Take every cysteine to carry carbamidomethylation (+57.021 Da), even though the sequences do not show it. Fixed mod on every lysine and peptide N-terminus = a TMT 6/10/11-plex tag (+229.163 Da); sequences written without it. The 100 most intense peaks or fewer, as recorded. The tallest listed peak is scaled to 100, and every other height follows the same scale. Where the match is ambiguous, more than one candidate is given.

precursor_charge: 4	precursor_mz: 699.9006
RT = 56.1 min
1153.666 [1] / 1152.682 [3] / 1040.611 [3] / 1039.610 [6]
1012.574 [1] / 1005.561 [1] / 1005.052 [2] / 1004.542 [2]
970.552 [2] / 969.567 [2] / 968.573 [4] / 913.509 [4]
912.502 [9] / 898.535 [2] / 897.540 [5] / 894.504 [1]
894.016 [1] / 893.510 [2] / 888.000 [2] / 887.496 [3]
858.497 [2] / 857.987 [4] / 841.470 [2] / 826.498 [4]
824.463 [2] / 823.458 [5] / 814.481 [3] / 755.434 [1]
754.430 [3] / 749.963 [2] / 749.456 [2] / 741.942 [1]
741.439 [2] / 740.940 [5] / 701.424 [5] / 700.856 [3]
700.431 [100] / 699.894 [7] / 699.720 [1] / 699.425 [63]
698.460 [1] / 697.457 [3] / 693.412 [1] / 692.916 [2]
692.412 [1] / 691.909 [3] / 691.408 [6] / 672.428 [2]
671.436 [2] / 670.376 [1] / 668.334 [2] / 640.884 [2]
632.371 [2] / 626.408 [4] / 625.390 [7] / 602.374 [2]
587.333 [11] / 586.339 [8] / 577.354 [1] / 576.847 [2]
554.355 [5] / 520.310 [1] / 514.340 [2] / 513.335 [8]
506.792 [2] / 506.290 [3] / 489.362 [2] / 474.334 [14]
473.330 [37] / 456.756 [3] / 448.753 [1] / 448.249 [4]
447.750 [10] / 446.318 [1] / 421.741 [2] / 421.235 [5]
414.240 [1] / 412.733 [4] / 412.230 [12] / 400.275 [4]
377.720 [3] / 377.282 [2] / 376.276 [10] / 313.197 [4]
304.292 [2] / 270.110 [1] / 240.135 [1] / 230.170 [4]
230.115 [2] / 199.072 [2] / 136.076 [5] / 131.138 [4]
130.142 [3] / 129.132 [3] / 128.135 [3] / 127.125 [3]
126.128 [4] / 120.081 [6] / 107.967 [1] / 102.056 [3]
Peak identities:
- 376.276: y1 +K
- 513.335: y2 +H
- 697.457: y4 +AL
- 826.498: y5 +E
- 897.540: y6 +A
- 968.573: y7 +A
- 1039.610: y8 +A
- 520.310: y8++
- 1152.682: y9 +L
- 576.847: y9++
- 640.884: y10++ +Q
- 691.408: y11++ +T
- 740.940: y12++ +V
- 814.481: y13++ +F
- 857.987: y14++ +S
- 893.510: y15++ +A
- 823.458: y23+++
- 400.275: b2 +VA
- 554.355: b4 +PG
- 625.390: b5 +A
- 754.430: b6 +E
- 841.470: b7 +S
- 912.502: b8 +A
- 632.371: y10-NH3++
- 699.894: precursor++++
- 230.115: internal TQ
- 102.056: imm E
- 120.081: imm F
- 230.170: whole tag
- 126.128: reporter
- 127.125: reporter
- 128.135: reporter
- 129.132: reporter
- 130.142: reporter
- 131.138: reporter
- 377.282: y1 isotope
- 514.340: y2 isotope
- 577.354: y9++ isotope
- 691.909: y11++ isotope
- 692.412: y11++ 2nd isotope
- 692.916: y11++ 3rd isotope
- 698.460: y4 isotope
- 741.439: y12++ isotope
- 741.942: y12++ 2nd isotope
- 755.434: b6 isotope
- 894.016: y15++ isotope
- 913.509: b8 isotope
- 1040.611: y8 isotope
ID: VAPGAESAVASFVTQLAAAEALHK, probability 99%
Mods: only the fixed ones | Molecular formula: C120[13C]8H208N30[15N]2O37 | Calculated mass: 2795.5587 Da | Mass error: +5.2 ppm | Intensity explained: 33% | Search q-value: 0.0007 | From protein: Nicastrin (Ncstn, Q8CGU6) | Residues: 290-313 | Observed mass: 2795.573 Da | Cleavage: one end was not made by the enzyme | Residues whose order the peaks leave open: P3-G4, A21-L22

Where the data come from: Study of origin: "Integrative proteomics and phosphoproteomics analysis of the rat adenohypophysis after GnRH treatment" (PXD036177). Source species: Rattus norvegicus. Sample details: material: adenohypophysis; multiplexed conditions: negative control and GnRH (gonadorelin) treated. The digestion used trypsin. The measurements used Q Exactive HF as the mass spectrometer and HCD for fragmentation.